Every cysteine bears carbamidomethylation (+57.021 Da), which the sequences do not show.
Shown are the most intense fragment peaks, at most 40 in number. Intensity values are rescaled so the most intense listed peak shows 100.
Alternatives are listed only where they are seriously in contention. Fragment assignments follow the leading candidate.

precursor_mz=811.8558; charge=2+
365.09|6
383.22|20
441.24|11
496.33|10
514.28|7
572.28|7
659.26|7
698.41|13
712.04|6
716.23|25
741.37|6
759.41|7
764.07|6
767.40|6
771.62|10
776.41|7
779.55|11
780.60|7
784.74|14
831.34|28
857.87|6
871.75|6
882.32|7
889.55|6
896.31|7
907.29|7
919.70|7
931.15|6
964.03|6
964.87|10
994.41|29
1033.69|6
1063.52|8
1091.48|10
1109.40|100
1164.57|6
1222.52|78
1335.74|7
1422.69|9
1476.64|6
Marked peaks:
y3 +YMK: 441.24
y4 +M: 572.28
y5 +S: 659.26
y6 +G: 716.23
y7 +D: 831.34
y8 +Y: 994.41
y9 +S[Formyl]: 1109.40
y10 +L: 1222.52
y11 +I: 1335.74
y12 +S: 1422.69
y12++: 712.04
b5: 514.28
b8 +S[Formyl]YD: 907.29
y6-H2O: 698.41
y9-H2O: 1091.48
b4-H2O: 383.22
b5-H2O: 496.33
b11-H2O: 1164.57
Putative peptide: EASILS[Formyl]YDGSMYMK (prob. 0.90)
Modifications: formylation on S6
Formula: C70H107N15O25S2
Error: -2.1 ppm
Explained intensity: 71%
Cleavages seen: 10 of 13
Neutral mass: 1621.697 Da

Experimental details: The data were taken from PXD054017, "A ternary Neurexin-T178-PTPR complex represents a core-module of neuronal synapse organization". Species in the dataset: Mus musculus and Rattus norvegicus. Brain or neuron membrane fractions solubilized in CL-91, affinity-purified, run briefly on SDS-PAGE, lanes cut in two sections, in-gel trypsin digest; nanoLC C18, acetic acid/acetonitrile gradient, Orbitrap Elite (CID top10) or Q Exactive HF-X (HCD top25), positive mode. Experimental condition: material: brain membrane fraction; treatment: affinity purification with anti-NRX3; method: Orbitrap Elite, CID top10. The proteins had been digested by trypsin. Fragment ions were generated by CID. Fragments were measured at unit resolution, so match them within 0.5 m/z.